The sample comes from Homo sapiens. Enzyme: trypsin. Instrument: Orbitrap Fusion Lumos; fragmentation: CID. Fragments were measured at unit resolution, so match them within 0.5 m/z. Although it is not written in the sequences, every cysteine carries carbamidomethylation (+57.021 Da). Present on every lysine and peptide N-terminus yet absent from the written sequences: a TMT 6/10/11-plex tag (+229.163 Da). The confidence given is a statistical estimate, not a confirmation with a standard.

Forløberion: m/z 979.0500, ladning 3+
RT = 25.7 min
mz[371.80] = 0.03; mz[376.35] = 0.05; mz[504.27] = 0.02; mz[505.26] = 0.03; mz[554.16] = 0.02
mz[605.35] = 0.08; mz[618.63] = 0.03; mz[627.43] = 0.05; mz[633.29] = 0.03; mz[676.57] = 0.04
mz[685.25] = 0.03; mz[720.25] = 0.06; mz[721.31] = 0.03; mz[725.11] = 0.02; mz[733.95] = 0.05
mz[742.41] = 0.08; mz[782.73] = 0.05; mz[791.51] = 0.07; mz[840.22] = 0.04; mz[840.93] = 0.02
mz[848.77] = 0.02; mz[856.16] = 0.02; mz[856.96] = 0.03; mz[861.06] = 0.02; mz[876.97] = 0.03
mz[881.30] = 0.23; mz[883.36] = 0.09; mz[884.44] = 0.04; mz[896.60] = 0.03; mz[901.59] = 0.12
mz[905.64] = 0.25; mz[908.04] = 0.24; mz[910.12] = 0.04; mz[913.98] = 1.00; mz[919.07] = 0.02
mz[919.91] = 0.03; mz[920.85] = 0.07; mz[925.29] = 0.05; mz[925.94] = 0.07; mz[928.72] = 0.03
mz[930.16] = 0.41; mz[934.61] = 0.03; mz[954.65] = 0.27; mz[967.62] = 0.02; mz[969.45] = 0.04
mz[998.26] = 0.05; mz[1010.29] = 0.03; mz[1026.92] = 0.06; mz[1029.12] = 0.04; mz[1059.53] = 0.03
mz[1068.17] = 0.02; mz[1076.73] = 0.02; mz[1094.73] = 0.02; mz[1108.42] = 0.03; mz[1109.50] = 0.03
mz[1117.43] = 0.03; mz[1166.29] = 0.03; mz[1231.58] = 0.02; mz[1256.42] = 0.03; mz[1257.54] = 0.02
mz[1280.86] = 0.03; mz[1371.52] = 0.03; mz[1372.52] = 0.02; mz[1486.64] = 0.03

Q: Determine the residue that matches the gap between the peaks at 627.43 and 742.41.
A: That is a gap of 114.98, so it matches aspartate (D) (residue mass 115.03).

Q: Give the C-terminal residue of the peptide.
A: Residue: lysine (K).

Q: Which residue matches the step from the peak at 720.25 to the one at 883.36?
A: They sit 163.11 apart, and that matches tyrosine (Y) (residue mass 163.06).

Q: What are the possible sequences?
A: RQIDS(+79.97)S(+79.97)EEDDDEEDYDNDK
Assignment confidence: almost certain
Next best: none in contention

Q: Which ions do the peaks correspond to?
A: y1 at 376.35, b7-H3PO4²⁺ at 554.16, y3 at 605.35, b3 at 627.43, b9-H3PO4²⁺ at 676.57, y4 at 720.25, y4 iso1 at 721.31, b10-H3PO4²⁺ at 733.95, b4 at 742.41, b10²⁺ at 782.73, b11-H3PO4²⁺ at 791.51, a5 at 881.30, y5 at 883.36, y5 iso1 at 884.44, y13²⁺ at 930.16, b13²⁺ at 969.45, b14²⁺ at 1026.92, b15²⁺ at 1108.42, b18-H3PO4²⁺ at 1231.58, y8 at 1256.42, y8 iso1 at 1257.54, y9 at 1371.52, y9 iso1 at 1372.52, y10 at 1486.64